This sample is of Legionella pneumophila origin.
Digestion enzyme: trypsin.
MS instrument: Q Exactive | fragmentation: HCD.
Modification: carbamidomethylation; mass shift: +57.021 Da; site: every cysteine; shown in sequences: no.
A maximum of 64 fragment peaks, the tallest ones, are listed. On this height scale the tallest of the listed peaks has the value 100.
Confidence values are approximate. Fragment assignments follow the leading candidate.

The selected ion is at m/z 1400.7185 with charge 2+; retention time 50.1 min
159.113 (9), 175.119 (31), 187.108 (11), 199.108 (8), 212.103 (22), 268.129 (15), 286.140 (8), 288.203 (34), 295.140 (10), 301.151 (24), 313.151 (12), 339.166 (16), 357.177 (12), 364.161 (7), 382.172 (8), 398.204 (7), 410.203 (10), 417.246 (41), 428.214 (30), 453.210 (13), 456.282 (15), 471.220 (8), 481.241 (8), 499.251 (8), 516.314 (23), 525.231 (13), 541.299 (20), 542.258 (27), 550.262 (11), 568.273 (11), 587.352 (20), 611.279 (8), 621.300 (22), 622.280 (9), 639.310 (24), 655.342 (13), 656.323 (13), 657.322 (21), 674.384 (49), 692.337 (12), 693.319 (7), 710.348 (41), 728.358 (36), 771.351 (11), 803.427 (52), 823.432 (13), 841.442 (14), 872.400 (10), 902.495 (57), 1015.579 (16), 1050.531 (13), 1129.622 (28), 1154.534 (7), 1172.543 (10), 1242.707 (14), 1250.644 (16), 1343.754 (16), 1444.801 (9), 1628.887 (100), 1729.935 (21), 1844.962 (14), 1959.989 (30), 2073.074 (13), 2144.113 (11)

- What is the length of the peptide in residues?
  Number of residues: 27.

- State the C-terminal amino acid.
  Arginine, R.

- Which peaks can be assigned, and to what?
  175.119: y1 +R, 288.203: y2 +L, 417.246: y3 +E, 516.314: y4 +V, 587.352: y5 +A, 674.384: y6 +S, 803.427: y7 +E, 902.495: y8 +V, 1015.579: y9 +I, 1129.622: y10 +N, 1242.707: y11 +L, 1343.754: y12 +T, 1444.801: y13 +T, 1628.887: y15 +PS, 1729.935: y16 +T, 1844.962: y17 +D, 1959.989: y18 +D, 2073.074: y19 +I, 2144.113: y20 +A, 1250.644: y24^2, 187.108: b2 +SV, 301.151: b3 +N, 398.204: b4 +P, 499.251: b5 +T, 657.322: b7 +SA, 728.358: b8 +A, 841.442: b9 +I, 1172.543: b12 +DDT, 481.241: b5-18, 568.273: b6-18, 639.310: b7-18, 710.348: b8-18, 823.432: b9-18, 1154.534: b12-18, 159.113: a2, 199.108: int(PT), 212.103: int(NP), 268.129: int(PTS-18), 286.140: int(PTS), 295.140: int(NPT-18), 313.151: int(NPT), 357.177: int(PTSA), 428.214: int(PTSAA), 541.299: int(PTSAAI)

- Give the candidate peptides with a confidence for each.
  SVNPTSAAIDDTPSTTLNIVESAVELR [0.99]

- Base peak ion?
  m/z 1628.887 = y15; the last 15 residues (PSTTLNIVESAVELR), charge 1+.

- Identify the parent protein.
  Agglutination protein (C3928_04805, A0A2S6F1N7), residues 71 to 97; it is shared, with other genes numbering 3.

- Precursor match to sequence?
  Calculated m/z: 1400.7142; error: +3.1 ppm.